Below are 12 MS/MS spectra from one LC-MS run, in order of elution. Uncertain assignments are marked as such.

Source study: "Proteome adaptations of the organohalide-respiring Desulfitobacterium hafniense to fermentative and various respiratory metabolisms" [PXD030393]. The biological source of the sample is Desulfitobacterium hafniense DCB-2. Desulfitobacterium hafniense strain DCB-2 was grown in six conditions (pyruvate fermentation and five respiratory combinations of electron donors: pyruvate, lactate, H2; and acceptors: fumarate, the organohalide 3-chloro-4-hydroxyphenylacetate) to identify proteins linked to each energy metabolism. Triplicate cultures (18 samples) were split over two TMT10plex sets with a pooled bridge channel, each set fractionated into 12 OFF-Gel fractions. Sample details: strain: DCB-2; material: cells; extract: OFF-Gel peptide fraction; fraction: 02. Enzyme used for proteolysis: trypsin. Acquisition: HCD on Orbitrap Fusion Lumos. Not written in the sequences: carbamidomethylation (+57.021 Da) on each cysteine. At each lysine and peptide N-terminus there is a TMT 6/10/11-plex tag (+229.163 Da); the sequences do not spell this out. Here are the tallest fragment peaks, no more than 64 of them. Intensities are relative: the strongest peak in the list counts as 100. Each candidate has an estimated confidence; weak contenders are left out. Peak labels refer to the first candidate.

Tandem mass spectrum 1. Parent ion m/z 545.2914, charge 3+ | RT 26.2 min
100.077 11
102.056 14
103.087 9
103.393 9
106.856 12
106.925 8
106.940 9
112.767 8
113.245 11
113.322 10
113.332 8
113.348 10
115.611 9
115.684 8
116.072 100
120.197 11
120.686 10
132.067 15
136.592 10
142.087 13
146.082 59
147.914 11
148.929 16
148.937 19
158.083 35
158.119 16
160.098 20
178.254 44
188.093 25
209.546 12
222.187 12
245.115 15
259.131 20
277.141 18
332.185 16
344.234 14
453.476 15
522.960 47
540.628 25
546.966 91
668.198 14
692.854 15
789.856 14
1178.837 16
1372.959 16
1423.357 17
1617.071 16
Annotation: none
Assignment: no peptide assigned

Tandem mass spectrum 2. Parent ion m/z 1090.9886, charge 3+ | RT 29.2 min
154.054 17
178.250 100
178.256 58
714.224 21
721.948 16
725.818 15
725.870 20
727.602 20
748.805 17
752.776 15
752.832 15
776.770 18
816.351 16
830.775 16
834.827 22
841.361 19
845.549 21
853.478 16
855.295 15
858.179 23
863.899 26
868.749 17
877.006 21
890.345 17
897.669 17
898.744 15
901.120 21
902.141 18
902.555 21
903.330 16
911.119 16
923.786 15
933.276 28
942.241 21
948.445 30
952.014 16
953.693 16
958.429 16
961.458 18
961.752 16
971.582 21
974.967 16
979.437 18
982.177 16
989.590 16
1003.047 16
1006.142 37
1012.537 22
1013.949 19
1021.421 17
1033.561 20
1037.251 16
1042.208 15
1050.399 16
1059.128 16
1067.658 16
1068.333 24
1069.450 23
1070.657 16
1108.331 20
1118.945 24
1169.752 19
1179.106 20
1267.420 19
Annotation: none
Assignment: none found

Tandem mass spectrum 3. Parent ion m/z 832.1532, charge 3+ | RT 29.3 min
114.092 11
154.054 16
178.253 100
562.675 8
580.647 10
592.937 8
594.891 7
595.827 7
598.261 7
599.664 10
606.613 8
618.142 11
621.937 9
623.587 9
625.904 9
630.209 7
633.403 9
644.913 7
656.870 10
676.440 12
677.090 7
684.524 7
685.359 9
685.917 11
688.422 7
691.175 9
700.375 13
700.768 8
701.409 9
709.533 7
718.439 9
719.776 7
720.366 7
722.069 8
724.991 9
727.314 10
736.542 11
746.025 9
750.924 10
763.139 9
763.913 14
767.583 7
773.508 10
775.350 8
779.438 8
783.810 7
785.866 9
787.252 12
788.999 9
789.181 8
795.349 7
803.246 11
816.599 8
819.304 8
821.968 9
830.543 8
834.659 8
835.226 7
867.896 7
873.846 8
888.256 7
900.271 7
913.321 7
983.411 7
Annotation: none
Assignment: no peptide assigned

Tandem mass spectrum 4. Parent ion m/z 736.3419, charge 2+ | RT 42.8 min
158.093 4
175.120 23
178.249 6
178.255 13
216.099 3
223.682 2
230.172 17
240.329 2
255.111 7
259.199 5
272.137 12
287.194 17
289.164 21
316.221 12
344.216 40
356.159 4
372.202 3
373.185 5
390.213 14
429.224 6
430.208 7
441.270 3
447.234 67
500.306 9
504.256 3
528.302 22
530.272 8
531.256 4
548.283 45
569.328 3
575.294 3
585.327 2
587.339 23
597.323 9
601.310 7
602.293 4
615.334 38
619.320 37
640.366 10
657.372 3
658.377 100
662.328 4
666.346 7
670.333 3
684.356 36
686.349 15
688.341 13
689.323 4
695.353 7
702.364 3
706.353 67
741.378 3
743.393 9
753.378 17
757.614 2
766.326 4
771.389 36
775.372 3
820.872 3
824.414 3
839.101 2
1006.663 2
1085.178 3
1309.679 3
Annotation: none
Assignment: none found

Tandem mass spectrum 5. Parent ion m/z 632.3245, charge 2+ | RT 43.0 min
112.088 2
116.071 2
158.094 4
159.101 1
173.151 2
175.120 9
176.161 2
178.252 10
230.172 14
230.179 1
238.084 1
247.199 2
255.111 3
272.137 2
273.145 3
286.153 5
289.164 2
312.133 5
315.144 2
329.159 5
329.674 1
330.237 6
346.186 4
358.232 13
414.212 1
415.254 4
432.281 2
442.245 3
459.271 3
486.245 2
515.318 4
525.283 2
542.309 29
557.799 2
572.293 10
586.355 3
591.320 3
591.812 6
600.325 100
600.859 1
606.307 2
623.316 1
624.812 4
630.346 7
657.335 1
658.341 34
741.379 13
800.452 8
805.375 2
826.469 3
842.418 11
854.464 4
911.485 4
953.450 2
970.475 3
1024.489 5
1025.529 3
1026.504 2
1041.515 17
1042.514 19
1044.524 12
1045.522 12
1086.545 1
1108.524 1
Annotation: Imm-R-NH3 = 112.088 | y1-NH3 = 158.094 | y1 = 175.120 | whole tag = 230.172 | y2-NH3 = 272.137 | y2 = 289.164 | y3-NH3 = 329.159 | a1 = 330.237 | y3 = 346.186 | b1 = 358.232 | b2 = 415.254 | y4-NH3 = 442.245 | y4 = 459.271 | a3 = 515.318 | y5-CH4SO = 542.309 | prec-CH4SO++ = 600.325 | y5 = 606.307 | prec-H2O++ = 623.316 | a4 = 630.346 | y6-CH4SO = 657.335 | b4 = 658.341 | b5-CH4SO = 741.379 | b5 = 805.375 | y8-CH4SO = 842.418 | b6-CH4SO = 854.464 | b7-CH4SO = 911.485 | b8-CH4SO = 1025.529
Assignment: QGQDM[Oxidation]IGNR
Estimated confidence: 99%
Formula: C47[13C]4H87N16[15N]O18S | Error: +8.2 ppm | Share of listed intensity explained: 64% | From protein: Protein RecA (recA, B8G068) | Order taken from the database: Q3-D4

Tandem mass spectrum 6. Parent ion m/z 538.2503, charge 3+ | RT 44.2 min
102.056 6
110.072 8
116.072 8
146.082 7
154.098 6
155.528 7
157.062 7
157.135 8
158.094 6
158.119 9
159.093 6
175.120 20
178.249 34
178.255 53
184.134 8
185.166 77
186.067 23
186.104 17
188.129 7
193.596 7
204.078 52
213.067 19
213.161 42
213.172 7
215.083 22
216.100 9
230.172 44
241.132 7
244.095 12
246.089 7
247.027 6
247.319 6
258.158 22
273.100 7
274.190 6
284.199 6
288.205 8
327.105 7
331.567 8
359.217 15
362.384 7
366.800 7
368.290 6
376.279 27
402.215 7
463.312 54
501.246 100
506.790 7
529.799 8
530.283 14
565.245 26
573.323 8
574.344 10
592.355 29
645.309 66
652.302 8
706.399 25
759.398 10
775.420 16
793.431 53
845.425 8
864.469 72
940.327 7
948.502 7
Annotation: none
Assignment: no confident match

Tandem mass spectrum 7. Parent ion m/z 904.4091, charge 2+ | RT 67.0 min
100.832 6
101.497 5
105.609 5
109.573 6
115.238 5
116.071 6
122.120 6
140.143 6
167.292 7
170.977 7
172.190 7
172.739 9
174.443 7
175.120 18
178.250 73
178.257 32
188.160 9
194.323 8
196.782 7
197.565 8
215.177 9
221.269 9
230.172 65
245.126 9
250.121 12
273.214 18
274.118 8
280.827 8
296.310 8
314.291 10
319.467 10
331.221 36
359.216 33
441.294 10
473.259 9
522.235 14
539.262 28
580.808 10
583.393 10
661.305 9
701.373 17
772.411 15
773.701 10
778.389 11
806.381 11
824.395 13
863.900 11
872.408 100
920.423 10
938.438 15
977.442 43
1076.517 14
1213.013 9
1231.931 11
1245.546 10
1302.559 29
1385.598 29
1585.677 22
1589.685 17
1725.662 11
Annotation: y1 = 175.120 | whole tag = 230.172 | y2-NH3 = 245.126 | a1 = 331.221 | b1 = 359.216 | y4-NH3 = 522.235 | y4 = 539.262 | y7-H2O = 806.381 | y7 = 824.395 | prec-CH4SO++ = 872.408 | y8-H2O = 920.423 | y8 = 938.438 | b7-CH4SO = 977.442 | b8-CH4SO = 1076.517 | y10 = 1245.546 | y11 = 1302.559 | y12-CH4SO = 1385.598
Assignment: EM[Oxidation]GFCNGVENYSR
Estimated confidence: 95%
Formula: C72[13C]4H115N20[15N]O26S2 | Error: +9.3 ppm | Share of listed intensity explained: 49% | From protein: UvrABC system protein B (uvrB, B8FYX8) | Order taken from the database: F4-C5, G7-E9, N10-S12

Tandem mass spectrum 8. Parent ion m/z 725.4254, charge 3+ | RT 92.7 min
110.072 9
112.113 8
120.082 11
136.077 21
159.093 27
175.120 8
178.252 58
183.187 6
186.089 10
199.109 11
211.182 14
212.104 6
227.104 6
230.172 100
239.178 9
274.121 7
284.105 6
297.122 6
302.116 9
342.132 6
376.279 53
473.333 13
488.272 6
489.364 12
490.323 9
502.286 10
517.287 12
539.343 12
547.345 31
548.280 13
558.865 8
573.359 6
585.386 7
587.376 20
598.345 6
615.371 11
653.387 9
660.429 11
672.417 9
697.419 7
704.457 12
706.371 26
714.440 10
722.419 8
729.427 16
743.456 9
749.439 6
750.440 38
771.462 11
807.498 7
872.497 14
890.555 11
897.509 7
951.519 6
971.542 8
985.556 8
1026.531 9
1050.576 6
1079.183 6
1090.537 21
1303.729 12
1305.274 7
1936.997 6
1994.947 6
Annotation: whole tag = 230.172 | y1 = 376.279 | y2 = 489.364 | b3 = 585.386 | b4 = 672.417 | y4 = 704.457 | b5 = 743.456 | b6 = 872.497 | y6 = 890.555
Assignment: EILSAEQGGAVSVSQLK
Estimated confidence: 90%
Formula: C89[13C]8H166N22[15N]2O31 | Error: +8.4 ppm | Share of listed intensity explained: 26% | From protein: ATP-dependent helicase/nuclease subunit A (addA, B8FXD7) | Order taken from the database: E1-L3, Q7-V11, S12-V13, S14-Q15

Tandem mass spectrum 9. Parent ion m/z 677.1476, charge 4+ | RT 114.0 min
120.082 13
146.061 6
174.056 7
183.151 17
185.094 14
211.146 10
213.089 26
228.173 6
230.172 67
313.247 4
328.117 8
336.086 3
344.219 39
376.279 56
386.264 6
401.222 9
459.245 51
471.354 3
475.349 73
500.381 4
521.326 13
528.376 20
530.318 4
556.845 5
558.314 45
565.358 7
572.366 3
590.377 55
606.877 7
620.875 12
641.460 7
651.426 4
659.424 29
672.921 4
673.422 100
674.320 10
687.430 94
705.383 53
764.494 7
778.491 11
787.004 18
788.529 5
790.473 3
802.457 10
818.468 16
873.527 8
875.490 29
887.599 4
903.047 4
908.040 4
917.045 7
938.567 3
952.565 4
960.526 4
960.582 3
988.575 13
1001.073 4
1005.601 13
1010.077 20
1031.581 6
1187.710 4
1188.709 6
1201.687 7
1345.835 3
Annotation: none
Assignment: not identified

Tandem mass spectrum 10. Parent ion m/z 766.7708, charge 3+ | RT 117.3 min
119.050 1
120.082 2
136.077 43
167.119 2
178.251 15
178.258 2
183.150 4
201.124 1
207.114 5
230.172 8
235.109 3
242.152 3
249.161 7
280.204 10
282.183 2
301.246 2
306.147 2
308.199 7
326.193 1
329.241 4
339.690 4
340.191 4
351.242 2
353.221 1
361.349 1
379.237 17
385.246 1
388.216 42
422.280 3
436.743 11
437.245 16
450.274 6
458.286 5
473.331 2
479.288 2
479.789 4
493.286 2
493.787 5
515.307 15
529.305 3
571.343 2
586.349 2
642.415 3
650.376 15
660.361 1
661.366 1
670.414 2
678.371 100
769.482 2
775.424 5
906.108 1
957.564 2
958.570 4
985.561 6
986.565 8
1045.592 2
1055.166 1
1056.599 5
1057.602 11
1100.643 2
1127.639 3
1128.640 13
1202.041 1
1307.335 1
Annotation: none
Assignment: none found

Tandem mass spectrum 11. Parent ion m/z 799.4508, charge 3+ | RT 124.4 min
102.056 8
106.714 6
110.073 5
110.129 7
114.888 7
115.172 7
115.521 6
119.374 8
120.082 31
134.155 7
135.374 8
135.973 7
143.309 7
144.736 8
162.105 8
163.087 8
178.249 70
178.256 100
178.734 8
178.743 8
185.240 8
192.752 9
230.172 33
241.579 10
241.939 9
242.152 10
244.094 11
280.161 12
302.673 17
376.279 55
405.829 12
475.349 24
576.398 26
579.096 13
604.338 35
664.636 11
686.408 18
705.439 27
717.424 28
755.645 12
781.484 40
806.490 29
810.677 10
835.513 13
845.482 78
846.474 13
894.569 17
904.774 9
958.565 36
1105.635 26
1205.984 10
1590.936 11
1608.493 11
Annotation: Imm-E = 102.056 | Imm-F = 120.082 | whole tag = 230.172 | y1 = 376.279 | y2 = 475.349 | y3 = 576.398 | b3 = 604.338 | y4 = 705.439 | b4 = 717.424 | b5-CH4SO = 781.484 | y5 = 806.490 | b5 = 845.482 | b6-CH4SO = 894.569 | b6 = 958.565 | b7 = 1105.635
Assignment: M[Oxidation]NILQLFLENETETVK
Estimated confidence: 99%
Formula: C101[13C]8H180N22[15N]2O33S | Error: +9.6 ppm | Share of listed intensity explained: 49% | From protein: Putative transcriptional regulator (Dhaf_2591, B8FVA9) | Order taken from the database: M1-I3, L8-E11

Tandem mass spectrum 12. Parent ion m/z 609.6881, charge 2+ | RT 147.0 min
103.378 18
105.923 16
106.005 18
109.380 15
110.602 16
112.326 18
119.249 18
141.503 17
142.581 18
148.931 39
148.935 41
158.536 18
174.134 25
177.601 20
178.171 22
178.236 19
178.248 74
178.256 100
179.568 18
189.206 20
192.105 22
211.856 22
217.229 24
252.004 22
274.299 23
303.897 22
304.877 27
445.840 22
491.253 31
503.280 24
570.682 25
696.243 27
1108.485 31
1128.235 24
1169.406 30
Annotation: none
Assignment: no confident match